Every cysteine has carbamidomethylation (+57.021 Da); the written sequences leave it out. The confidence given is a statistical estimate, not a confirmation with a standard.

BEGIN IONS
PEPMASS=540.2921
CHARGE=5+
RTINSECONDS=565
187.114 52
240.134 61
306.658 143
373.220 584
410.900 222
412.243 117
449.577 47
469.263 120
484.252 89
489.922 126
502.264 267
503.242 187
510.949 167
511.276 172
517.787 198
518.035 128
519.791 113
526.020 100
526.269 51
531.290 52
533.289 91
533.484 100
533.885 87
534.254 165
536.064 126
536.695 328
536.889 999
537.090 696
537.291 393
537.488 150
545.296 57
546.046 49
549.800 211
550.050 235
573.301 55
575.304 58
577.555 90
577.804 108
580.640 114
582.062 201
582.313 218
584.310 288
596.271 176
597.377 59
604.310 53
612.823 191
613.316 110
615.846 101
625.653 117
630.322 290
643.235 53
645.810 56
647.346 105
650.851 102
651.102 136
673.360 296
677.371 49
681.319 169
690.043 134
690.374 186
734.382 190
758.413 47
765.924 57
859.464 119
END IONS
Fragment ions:
- y3(2+), 187.114
- y5-H2O(2+), 306.658
- y3, 373.220
- y11(3+), 410.900
- b7(2+), 412.243
- b8(2+), 469.263
- y4-H2O, 484.252
- b13(3+), 489.922
- y4, 502.264
- y14(3+), 510.949
- b9-NH3(2+), 511.276
- b9(2+), 519.791
- prec-H2O(5+), 536.695
- prec-NH3(5+), 536.889
- prec-NH3(5+) iso1, 537.090
- prec-NH3(5+) iso2, 537.291
- prec-NH3(5+) iso3, 537.488
- b10-H2O(2+), 575.304
- b16(3+), 580.640
- b10(2+), 584.310
- b5, 597.377
- b11-NH3(2+), 604.310
- b11(2+), 612.823
- y11(2+), 615.846
- y17(3+), 625.653
- y5, 630.322
- b18(3+), 647.346
- y12(2+), 673.360
- b19(3+), 690.043
- b19(3+) iso1, 690.374
- b13(2+), 734.382
- y6, 758.413
- y14(2+), 765.924
- y7, 859.464
Call: PKRKSPENTEGKDGSKVTKQEPTR [0.99]
PTMs: none
Chemical formula: C112H193N37O40
Monoisotopic mass: 2696.4206 Da
Precursor error: +1.3 ppm
Intensity explained: 67%
Cleavages seen: 14 of 23
From protein: High mobility group nucleosome-binding domain-containing protein 3 (HMGN3, Q15651)
Observed mass: 2696.424 Da
Residues whose order the peaks leave open: P1-S5, P6-E7, G14-K16, P22-R24

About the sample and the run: The sample comes from Homo sapiens. Recorded for this sample: material: breast milk. Digestion: trypsin. Fragmented by HCD.